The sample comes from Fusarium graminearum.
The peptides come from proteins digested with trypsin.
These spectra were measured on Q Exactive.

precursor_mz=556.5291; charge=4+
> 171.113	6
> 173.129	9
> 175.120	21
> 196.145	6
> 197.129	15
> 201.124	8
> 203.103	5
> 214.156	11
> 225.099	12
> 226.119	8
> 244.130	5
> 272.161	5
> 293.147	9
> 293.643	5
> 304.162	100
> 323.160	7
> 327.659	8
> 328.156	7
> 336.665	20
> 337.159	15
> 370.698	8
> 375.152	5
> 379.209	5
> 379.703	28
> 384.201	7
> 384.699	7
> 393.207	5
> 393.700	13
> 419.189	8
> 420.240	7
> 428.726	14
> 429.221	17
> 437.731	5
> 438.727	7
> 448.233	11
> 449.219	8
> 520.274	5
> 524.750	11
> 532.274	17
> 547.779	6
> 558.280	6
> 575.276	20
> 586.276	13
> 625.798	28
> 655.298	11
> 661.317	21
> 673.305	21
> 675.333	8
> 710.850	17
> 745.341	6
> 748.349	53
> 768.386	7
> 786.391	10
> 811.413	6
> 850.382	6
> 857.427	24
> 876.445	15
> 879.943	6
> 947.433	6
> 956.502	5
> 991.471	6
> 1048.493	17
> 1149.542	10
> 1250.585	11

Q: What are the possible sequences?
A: QLSHHSIAVTTGDKSELDER [confident, 99%]

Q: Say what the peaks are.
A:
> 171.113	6 internal-AV
> 173.129	9 internal-LS-CO
> 175.120	21 y1
> 196.145	6 unassigned
> 197.129	15 unassigned
> 201.124	8 internal-LS
> 203.103	5 internal-TT
> 214.156	11 a2
> 225.099	12 internal-SH
> 226.119	8 unassigned
> 244.130	5 internal-DK
> 272.161	5 internal-SIA
> 293.147	9 b5-H2O++
> 293.643	5 b5-NH3++
> 304.162	100 y2
> 323.160	7 unassigned
> 327.659	8 unassigned
> 328.156	7 unassigned
> 336.665	20 b6-H2O++
> 337.159	15 b6-NH3++
> 370.698	8 unassigned
> 375.152	5 internal-TTGD
> 379.209	5 unassigned
> 379.703	28 unassigned
> 384.201	7 unassigned
> 384.699	7 unassigned
> 393.207	5 b7-H2O++
> 393.700	13 b7-NH3++
> 419.189	8 y3
> 420.240	7 unassigned
> 428.726	14 b8-H2O++
> 429.221	17 b8-NH3++
> 437.731	5 b8++
> 438.727	7 y7++
> 448.233	11 b4-H2O
> 449.219	8 b4-NH3
> 520.274	5 unassigned
> 524.750	11 y9++
> 532.274	17 y4
> 547.779	6 unassigned
> 558.280	6 unassigned
> 575.276	20 y10++
> 586.276	13 b5-NH3
> 625.798	28 y11++
> 655.298	11 unassigned
> 661.317	21 y5
> 673.305	21 b6-NH3
> 675.333	8 y12++
> 710.850	17 y13++
> 745.341	6 unassigned
> 748.349	53 y6
> 768.386	7 unassigned
> 786.391	10 b7-NH3
> 811.413	6 unassigned
> 850.382	6 unassigned
> 857.427	24 b8-NH3
> 876.445	15 y7
> 879.943	6 unassigned
> 947.433	6 unassigned
> 956.502	5 b9-NH3
> 991.471	6 y8
> 1048.493	17 y9
> 1149.542	10 y10
> 1250.585	11 y11

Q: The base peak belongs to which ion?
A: It is y2 at m/z 304.162: the last 2 residues (ER), charge 1+.

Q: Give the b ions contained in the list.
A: b8.